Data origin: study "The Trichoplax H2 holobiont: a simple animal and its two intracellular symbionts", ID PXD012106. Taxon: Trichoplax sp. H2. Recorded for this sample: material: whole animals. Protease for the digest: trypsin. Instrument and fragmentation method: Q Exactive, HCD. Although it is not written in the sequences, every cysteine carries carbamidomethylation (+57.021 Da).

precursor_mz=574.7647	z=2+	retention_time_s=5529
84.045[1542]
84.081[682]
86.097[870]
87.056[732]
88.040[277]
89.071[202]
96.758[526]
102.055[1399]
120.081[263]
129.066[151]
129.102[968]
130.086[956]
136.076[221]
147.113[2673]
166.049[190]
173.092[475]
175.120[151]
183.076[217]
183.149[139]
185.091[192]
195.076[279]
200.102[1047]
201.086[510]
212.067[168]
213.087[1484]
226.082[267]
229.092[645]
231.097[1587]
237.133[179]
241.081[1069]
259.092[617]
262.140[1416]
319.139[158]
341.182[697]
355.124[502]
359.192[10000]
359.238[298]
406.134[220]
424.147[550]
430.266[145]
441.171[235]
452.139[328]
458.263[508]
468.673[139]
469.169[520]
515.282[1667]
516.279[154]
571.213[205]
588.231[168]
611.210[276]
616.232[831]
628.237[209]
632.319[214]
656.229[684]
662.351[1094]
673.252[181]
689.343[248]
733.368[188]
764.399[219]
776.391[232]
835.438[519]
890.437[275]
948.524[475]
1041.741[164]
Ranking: {"EENNFGVPDK": 0.99}
Mods: none; Elemental formula: C49H73N13O19; Theoretical neutral mass: 1147.5146 Da; Explained intensity: 75%; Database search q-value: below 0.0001; Precursor neutral mass: 1147.515 Da
Matched peaks: imm. E-H2O 84.05 | imm. K-NH3 84.08 | imm. N 87.06 | imm. D 88.04 | a1 102.06 | imm. F 120.08 | y1-H2O 129.10 | y1-NH3 130.09 | y1 147.11 | int PD-CO 185.09 | int PD 213.09 | int NN 229.09 | a2 231.10 | b2-H2O 241.08 | b2 259.09 | y2 262.14 | int NFG 319.14 | y3-H2O 341.18 | b3-H2O 355.12 | y3 359.19 | y4 458.26 | b4-H2O 469.17 | y5 515.28 | b5-H2O 616.23 | y6 662.35 | b6-H2O 673.25 | y7 776.39 | y8 890.44